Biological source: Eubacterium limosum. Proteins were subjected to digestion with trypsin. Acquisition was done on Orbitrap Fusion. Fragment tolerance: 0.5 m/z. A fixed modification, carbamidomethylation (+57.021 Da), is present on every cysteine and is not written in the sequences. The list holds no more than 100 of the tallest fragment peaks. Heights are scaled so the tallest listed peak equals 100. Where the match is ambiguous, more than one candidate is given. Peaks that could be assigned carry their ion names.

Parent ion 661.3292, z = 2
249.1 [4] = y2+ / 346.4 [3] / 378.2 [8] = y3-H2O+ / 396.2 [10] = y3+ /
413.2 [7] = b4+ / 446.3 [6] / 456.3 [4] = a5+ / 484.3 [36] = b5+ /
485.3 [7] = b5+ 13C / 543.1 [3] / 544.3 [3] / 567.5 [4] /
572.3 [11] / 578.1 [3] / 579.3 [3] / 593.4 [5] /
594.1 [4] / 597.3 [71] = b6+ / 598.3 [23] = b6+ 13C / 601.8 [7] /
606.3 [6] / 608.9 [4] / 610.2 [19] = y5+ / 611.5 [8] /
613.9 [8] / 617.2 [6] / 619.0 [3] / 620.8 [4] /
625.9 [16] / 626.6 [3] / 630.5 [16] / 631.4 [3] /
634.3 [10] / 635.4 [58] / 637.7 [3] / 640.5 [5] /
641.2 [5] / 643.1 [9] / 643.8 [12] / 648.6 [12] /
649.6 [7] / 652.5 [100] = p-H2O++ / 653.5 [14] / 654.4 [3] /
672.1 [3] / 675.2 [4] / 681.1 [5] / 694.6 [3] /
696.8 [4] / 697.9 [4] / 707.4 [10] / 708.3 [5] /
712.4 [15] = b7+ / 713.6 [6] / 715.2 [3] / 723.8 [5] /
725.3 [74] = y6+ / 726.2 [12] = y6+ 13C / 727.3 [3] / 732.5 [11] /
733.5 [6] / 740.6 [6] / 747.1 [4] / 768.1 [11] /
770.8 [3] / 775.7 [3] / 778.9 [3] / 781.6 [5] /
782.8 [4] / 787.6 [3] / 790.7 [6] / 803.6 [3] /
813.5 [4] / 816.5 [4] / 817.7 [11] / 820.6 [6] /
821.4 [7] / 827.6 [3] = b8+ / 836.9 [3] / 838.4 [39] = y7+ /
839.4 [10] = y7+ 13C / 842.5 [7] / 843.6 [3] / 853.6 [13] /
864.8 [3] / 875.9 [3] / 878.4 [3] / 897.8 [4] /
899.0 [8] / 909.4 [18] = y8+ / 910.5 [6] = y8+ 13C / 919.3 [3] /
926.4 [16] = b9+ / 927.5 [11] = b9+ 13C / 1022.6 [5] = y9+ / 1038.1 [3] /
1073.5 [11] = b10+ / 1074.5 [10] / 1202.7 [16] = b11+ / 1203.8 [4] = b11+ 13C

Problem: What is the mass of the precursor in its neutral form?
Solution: 1320.644 Da; that is (m/z − 1.00728) times 2.

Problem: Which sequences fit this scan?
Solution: GLELALDDVFET
How sure: 0.99

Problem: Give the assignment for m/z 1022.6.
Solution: The peak at m/z 1022.6 is y9+: the last 9 residues (LALDDVFET), charge 1+.